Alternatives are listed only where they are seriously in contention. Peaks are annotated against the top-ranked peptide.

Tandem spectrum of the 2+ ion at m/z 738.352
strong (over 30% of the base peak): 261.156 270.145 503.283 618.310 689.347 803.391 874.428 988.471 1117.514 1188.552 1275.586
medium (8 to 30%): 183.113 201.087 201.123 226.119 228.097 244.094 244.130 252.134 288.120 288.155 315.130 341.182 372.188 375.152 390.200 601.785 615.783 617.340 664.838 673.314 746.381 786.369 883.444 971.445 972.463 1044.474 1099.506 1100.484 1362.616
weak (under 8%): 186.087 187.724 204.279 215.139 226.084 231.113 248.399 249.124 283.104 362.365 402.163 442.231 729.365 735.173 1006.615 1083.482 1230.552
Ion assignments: 261.156 is y2, 390.200 is y3, 503.283 is y4, 618.310 is y5, 689.347 is y6, 803.391 is y7, 874.428 is y8, 988.471 is y9, 1117.514 is y10, 1188.552 is y11, 1275.586 is y12, 1362.616 is y13, 201.123 is b2, 288.155 is b3, 673.314 is b7, 244.130 is y2-NH3, 372.188 is y3-H2O, 786.369 is y7-NH3, 971.445 is y9-NH3, 1099.506 is y10-H2O, 1100.484 is y10-NH3, 183.113 is b2-H2O, 270.145 is b3-H2O, 341.182 is b4-H2O, 186.087 is int. NA, 201.087 is int. AE, 226.084 is int. EN-H2O, 244.094 is int. EN, 288.120 is int. SAE, 315.130 is int. AEN, 375.152 is int. SSAE, 402.163 is int. SAEN
Hits:
* LSSAENANADLENK (prob. 0.99)
PTMs: none
Molecular formula: C59H98N18O26
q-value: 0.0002
Observed mass: 1474.689 Da

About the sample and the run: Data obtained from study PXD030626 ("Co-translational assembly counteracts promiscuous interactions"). The biological material was derived from Saccharomyces cerevisiae. Conditions of this sample: material: affinity pull-down eluate. Proteins were digested with trypsin. The experiment used Orbitrap Fusion Lumos as its mass spectrometer. Fragment m/z values are singly charged equivalents where a charge could be assigned, and as recorded otherwise.